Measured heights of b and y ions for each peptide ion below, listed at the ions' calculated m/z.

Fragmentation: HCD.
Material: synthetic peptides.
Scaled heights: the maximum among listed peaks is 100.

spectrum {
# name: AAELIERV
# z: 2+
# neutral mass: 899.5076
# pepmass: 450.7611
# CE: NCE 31
mass               Relative intensity Annotation
118.086            6                  y1
143.081            63                 b2
258.661            8                  y4 2+
272.124            34                 b3
274.187            19                 y2
315.203            2                  y5 2+
385.208            8                  b4
403.230            53                 y3
516.314            100                y4
629.398            89                 y5
758.441            77                 y6
783.436            1                  b7
829.478            14                 y7
}

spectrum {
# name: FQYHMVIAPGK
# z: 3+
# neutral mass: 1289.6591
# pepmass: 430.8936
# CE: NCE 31
mass               Relative intensity Annotation
147.113            12                 y1
151.097            1                  y3 2+
204.134            19                 y2
276.134            9                  b2
288.632            2                  b4 2+
301.187            100                y3
354.152            2                  b5 2+
372.224            29                 y4
426.742            18                 y8 2+
439.198            2                  b3
485.308            12                 y5
508.273            5                  y9 2+
576.257            10                 b4
584.377            12                 y6
707.297            8                  b5
715.417            17                 y7
806.365            7                  b6
852.476            4                  y8
919.449            2                  b7
}

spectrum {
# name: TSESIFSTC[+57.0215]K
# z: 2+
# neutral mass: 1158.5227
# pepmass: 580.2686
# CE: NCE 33
mass               Relative intensity Annotation
147.113            26                 y1
189.087            42                 b2
307.143            41                 y2
318.130            6                  b3
321.649            2                  y5 2+
405.162            9                  b4
408.191            27                 y3
495.223            56                 y4
642.292            100                y5
755.376            28                 y6
842.408            69                 y7
971.450            50                 y8
1058.482           15                 y9
}

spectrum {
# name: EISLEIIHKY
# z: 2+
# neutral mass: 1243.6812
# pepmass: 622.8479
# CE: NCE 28
mass               Relative intensity Annotation
182.081            44                 y1
243.134            24                 b2
310.176            28                 y2
330.166            19                 b3
443.250            8                  b4
447.235            33                 y3
458.269            10                 y7 2+
501.785            32                 y8 2+
558.327            7                  y9 2+
560.319            18                 y4
572.293            6                  b5
673.403            26                 y5
802.446            40                 y6
915.530            18                 y7
935.520            9                  b8
1002.562           100                y8
}

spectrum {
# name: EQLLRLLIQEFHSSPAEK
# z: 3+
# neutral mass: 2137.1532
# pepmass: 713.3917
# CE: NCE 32
mass               Relative intensity Annotation
147.113            71                 y1
258.108            46                 b2
276.155            23                 y2
347.193            6                  y3
371.193            15                 b3
377.235            12                 b6 2+
378.188            58                 y7 2+
433.777            17                 b7 2+
444.245            46                 y4
451.722            38                 y8 2+
490.319            6                  b8 2+
516.243            10                 y9 2+
531.277            29                 y5
554.348            13                 b9 2+
580.273            10                 y10 2+
618.309            100                y6
618.869            19                 b10 2+
636.815            12                 y11 2+
640.378            10                 b5
692.403            2                  b11 2+
753.462            19                 b6
755.368            79                 y7
760.933            33                 b12 2+
804.449            15                 b13 2+
827.949            8                  y14 2+
847.965            27                 b14 2+
866.546            54                 b7
884.491            15                 y15 2+
902.437            37                 y8
932.010            44                 b16 2+
941.033            40                 y16 2+
979.630            54                 b8
996.531            52                 b17 2+
1031.479           29                 y9
1107.688           17                 b9
1159.538           15                 y10
1236.731           38                 b10
1272.622           6                  y11
1383.799           25                 b11
}

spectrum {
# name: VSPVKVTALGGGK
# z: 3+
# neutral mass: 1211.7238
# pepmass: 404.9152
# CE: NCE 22
mass               Relative intensity Annotation
187.108            20                 b2
216.134            1                  y5 2+
318.177            6                  y4
415.758            6                  y9 2+
431.261            2                  y5
465.293            3                  y10 2+
502.298            2                  y6
513.819            100                y11 2+
557.335            30                 y12 2+
603.346            4                  y7
702.414            5                  y8
830.509            5                  y9
}

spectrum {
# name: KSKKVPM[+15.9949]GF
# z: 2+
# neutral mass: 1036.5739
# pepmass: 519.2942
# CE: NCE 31
mass               Relative intensity Annotation
166.086            7                  y1
216.134            15                 b2
223.108            7                  y2
344.229            14                 b3
370.143            12                 y3
408.244            10                 b7 2+
436.755            14                 b8 2+
467.196            100                y4
472.324            6                  b4
566.264            9                  y5
571.393            38                 b5
694.359            9                  y6
822.454            16                 y7
909.486            41                 y8
}

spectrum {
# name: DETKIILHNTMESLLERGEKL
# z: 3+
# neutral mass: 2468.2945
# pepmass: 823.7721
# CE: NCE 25
mass               Relative intensity Annotation
245.077            29                 b2
260.197            29                 y2
346.124            14                 b3
532.790            29                 b9 2+
583.314            29                 b10 2+
587.304            43                 b5
602.362            14                 y5
700.388            29                 b6
713.356            14                 b12 2+
731.405            14                 y6
760.393            29                 y13 2+
828.922            86                 y14 2+
844.489            29                 y7
885.464            57                 y15 2+
942.006            100                y16 2+
998.548            86                 y17 2+
1044.605           29                 y9
1062.596           14                 y18 2+
1105.560           29                 b19 2+
}